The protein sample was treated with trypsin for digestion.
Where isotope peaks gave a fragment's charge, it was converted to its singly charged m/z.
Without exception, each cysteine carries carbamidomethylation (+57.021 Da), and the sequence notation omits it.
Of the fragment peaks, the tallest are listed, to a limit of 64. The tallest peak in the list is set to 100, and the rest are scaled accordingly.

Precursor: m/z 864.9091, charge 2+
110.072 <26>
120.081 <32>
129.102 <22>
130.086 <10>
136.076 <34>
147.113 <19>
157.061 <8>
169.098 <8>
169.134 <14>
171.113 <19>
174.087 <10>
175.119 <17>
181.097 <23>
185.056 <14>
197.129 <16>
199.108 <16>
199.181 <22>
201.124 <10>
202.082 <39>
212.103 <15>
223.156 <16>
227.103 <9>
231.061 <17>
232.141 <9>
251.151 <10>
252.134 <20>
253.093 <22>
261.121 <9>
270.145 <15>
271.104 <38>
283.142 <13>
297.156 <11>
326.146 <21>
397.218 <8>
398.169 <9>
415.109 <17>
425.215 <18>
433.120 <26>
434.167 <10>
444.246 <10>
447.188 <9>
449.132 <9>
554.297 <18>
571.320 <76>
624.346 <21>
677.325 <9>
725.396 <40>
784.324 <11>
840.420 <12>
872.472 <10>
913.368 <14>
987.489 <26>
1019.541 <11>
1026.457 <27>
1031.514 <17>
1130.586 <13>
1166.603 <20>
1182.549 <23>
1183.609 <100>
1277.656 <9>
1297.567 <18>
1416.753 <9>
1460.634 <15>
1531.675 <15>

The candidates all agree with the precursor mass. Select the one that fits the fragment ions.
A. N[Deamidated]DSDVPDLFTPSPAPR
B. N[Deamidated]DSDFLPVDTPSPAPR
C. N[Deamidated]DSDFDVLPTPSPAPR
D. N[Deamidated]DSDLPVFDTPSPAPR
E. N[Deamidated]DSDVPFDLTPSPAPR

Choose D, N[Deamidated]DSDLPVFDTPSPAPR. b and y ions matched: 6 for A, 6 for B, 5 for C, 8 for D and 5 for E.

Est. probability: 98%
Peak annotations: 1183.609 is y11; 725.396 is y7; 120.081 is imm(F); 987.489 is y9; 433.120 is b4; 624.346 is y6; 231.061 is b2; 175.119 is y1; 415.109 is b4-H2O; 840.420 is y8